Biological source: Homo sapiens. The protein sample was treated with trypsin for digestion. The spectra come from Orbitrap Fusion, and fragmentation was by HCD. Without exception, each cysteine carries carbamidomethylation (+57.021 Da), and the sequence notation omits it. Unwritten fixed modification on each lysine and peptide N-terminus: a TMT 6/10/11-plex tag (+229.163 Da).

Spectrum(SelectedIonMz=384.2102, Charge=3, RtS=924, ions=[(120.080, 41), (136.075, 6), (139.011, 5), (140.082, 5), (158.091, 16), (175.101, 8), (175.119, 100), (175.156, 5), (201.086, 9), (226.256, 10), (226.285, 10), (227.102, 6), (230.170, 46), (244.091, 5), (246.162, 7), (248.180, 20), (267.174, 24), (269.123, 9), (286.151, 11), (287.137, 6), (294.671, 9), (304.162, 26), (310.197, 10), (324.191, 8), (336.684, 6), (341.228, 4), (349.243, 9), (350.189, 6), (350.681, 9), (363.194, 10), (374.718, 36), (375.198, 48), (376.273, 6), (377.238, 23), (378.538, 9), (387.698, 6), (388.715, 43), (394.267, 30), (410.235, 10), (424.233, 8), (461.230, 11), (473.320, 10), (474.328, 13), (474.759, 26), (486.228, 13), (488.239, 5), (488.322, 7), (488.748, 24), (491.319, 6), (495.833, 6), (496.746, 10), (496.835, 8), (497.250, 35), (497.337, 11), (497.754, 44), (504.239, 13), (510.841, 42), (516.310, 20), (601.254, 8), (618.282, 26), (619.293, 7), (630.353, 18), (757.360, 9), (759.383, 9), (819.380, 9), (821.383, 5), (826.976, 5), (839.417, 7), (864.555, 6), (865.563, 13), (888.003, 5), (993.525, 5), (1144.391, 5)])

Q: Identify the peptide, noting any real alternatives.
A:
1. FRNEAER (prob. 99%)

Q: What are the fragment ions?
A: y1 = 175.12 | y2 = 304.16 | y3 = 375.20 | y4 = 504.24 | y5 = 618.28 | y6^2+ = 387.70 | b1 = 377.24 | b2^2+ = 267.17 | b3^2+ = 324.19 | b4^2+ = 388.72 | b5^2+ = 424.23 | b6^2+ = 488.75 | y1-17 = 158.09 | y2-18 = 286.15 | y2-17 = 287.14 | y4-18 = 486.23 | y5-17 = 601.25 | y6-17 = 757.36 | b2-17 = 516.31 | b3-17 = 630.35 | a1 = 349.24 | parent-17^3+ = 378.54 | int(EA) = 201.09 | int(NE) = 244.09 | imm. F = 120.08 | cleaved tag = 230.17

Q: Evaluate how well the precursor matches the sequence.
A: Using the theoretical m/z of 384.2104, one obtains an error of -0.5 ppm.